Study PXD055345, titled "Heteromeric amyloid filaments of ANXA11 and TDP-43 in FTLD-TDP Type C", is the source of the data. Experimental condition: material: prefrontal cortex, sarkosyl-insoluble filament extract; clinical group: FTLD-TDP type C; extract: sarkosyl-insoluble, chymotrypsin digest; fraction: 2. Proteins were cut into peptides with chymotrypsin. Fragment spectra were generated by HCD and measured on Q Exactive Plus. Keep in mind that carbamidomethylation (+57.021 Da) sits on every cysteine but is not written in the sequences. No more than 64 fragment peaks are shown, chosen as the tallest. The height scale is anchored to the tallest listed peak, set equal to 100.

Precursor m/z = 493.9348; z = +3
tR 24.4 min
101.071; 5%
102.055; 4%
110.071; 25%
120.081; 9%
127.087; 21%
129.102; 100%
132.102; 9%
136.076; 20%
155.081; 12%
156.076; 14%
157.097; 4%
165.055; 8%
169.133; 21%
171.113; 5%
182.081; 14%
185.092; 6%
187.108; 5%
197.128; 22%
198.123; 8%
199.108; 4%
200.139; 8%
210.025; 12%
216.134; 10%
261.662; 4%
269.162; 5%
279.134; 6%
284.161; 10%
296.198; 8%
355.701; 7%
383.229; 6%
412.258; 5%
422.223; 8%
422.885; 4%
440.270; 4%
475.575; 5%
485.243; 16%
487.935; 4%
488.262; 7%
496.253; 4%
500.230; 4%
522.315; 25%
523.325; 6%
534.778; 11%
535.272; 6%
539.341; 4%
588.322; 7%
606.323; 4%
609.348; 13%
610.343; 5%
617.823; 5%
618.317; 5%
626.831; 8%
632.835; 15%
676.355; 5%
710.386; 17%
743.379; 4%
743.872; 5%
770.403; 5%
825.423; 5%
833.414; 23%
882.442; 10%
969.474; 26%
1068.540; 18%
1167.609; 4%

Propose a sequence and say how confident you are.
1. KSPVVSGDTSPRHL, 99%

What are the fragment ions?
y1	132.102
y2	269.162
y4	522.315
y4++	261.662
y5	609.348
y6	710.386
y6++	355.701
y7	825.423
y8	882.442
y9	969.474
y9++	485.243
y10	1068.540
y10++	534.778
y11	1167.609
y12++	632.835
y12+++	422.223
y13++	676.355
b2	216.134
b3++	157.097
b4	412.258
b8	770.403
b12++	606.323
b2-H2O	198.123
b2-NH3	199.108
precursor-H2O+++	487.935
precursor-NH3+++	488.262
int SPV	284.161
int PVV	296.198
int SPVV	383.229
imm. H	110.071